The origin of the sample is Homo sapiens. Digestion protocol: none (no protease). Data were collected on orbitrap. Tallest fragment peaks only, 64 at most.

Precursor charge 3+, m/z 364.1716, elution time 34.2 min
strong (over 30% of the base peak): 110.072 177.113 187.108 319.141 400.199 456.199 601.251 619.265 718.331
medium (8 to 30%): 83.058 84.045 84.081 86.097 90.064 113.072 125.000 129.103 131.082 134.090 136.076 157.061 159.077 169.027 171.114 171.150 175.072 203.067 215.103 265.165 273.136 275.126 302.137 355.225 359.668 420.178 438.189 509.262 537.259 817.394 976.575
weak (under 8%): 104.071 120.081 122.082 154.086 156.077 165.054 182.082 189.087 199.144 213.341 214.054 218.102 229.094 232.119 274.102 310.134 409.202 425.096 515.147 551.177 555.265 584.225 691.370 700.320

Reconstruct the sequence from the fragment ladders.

The precursor ion (m/z 364.1716, charge 3+) has a neutral mass of 1089.493 Da.

Reading the y ions from the C-terminus, with water plus a proton (19.018) as the start:
y1 182.082: +163.064 = Y
y2 319.141: +137.059 = H
y3 456.199: +137.058 = H
y4 619.265: +163.066 = Y
y5 718.331: +99.066 = V
y6 817.394: +99.063 = V
The last y ion falls 273.11 short of MH+, which corresponds to a gap, perhaps S + W

The b ions, taken from the N-terminus, build up from a proton (1.007):
b2 159.077: +158.070 = a gap, perhaps A + S, or G + T
b3 274.102: +115.025 = D

From these steps alone: <gap 158.070>DVVYHHY.

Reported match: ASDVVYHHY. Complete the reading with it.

- AS: calculated 158.069, observed 158.070
The whole peptide comes to 1089.488 Da, against 1089.493 measured.

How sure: high
Peak identities: 319.141 y2 | 718.331 y5 | 110.072 immonium H | 619.265 y4 | 601.251 y4-H2O | 400.199 internal VYH | 456.199 y3 | 136.076 immonium Y | 131.082 a2 | 302.137 internal SDV | 438.189 y3-H2O | 159.077 b2 | 537.259 internal VYHH | 359.668 y5^2+ | 273.136 y6^3+ | 817.394 y6 | 182.082 y1 | 274.102 b3 | 409.202 y6^2+ | 310.134 y4^2+